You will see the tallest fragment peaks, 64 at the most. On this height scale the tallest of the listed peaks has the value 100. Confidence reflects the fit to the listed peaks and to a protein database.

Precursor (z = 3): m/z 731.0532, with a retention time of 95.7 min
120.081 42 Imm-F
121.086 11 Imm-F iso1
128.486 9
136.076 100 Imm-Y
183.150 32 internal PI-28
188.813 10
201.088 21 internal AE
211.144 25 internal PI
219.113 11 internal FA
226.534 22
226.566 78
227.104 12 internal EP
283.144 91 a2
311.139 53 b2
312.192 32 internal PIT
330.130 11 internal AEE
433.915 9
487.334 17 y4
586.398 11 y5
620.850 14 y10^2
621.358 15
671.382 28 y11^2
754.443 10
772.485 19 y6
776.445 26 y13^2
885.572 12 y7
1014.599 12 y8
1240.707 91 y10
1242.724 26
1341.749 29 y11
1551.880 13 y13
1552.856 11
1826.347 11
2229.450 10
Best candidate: YFAEEPITPEELWVALRK
Probability correct: 99%
Not ruled out: none
PTMs: none
Chemical formula: C104H155N23O29
Error: +0.8 ppm
Intensity explained: 77%
Bonds covered: 9 of 17
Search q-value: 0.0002
Species: Fervidobacterium gondwanense
Neutral mass: 2190.138 Da
Order not fixed by the main ion series: Y1-F2, A3-E5, P6-I7, P9-E10, A15-K18

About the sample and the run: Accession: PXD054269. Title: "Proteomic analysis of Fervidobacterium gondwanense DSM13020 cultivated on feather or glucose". The biological source of the sample is Fervidobacterium gondwanense DSM 13020. Experimental condition: strain: DSM 13020; genome: CP126501. enzyme=trypsin. The data come from Orbitrap Exploris 480.